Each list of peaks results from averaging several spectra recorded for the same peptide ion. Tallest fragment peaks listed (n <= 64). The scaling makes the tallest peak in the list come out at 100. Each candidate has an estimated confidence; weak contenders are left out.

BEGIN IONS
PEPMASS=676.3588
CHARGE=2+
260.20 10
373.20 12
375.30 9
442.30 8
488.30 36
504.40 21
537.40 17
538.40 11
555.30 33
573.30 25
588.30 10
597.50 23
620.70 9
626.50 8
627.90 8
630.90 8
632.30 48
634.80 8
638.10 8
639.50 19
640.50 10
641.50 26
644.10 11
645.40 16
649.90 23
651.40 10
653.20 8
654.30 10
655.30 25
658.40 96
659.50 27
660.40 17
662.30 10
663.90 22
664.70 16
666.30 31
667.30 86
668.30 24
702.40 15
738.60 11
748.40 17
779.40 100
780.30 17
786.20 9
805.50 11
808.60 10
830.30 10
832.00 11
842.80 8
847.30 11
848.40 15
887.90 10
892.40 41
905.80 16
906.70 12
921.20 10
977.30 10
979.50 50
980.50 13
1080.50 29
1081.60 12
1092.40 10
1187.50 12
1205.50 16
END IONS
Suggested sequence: GTLTSLFQEDLK
P(correct): 99%
Elemental formula: C60H98N14O21; Theoretical neutral mass: 1350.7031 Da; Explained intensity: 46%; Species: Schizosaccharomyces pombe
Fragment annotation: 260.20 -> y2, 373.20 -> b4, 375.30 -> y3, 442.30 -> b5-18, 555.30 -> b6-18, 573.30 -> b6, 597.50 -> y10(2+), 632.30 -> y5, 667.30 -> precursor-18(2+), 702.40 -> b7-18, 779.40 -> y6, 780.30 -> y6 13C, 848.40 -> b8, 892.40 -> y7, 979.50 -> y8, 980.50 -> y8 13C, 1080.50 -> y9, 1081.60 -> y9 13C, 1092.40 -> b10, 1187.50 -> b11-18, 1205.50 -> b11

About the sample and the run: The sample analysed here came from Schizosaccharomyces pombe. Spectra were acquired by CID fragmentation. Fragments were measured at unit resolution, so match them within 0.5 m/z.